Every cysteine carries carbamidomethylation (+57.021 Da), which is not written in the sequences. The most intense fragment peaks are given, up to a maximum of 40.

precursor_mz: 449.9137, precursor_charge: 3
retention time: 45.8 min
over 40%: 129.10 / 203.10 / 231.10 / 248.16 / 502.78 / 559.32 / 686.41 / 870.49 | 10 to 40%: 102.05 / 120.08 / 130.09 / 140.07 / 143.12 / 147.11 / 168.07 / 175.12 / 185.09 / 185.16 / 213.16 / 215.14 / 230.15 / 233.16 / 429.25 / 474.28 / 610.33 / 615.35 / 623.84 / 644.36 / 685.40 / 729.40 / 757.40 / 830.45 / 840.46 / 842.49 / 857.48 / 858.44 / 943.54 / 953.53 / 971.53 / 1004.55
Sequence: TELFGRPLGETK (99%)
Elemental formula: C60H98N16O19
Mass error: -0.1 ppm
Cleavages seen: 8 of 11
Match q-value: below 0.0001
Protein match: Peptidase c13 family protein (TGME49_252440, A0A125YT52)
Protein positions: 353-364
Marked peaks: y1 (147.11); y2 (248.16); y6 (644.36); y8 (857.48); y8++ (429.25); y9 (1004.55); y9++ (502.78); y10++ (559.32); y11++ (623.84); b2 (231.10); b9 (971.53); y1-H2O (129.10); y1-NH3 (130.09); y2-H2O (230.15); y8-NH3 (840.46); b9-H2O (953.53); a2 (203.10); LFGR internal (474.28); imm(E) (102.05); imm(F) (120.08)

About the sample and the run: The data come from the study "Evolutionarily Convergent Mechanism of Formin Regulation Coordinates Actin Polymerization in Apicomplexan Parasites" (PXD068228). Organism(s): Toxoplasma gondii ME49. Conditions of this sample: strain: ME49; extract: in-gel tryptic digest. Digestion was done with trypsin. Measured on Orbitrap Eclipse.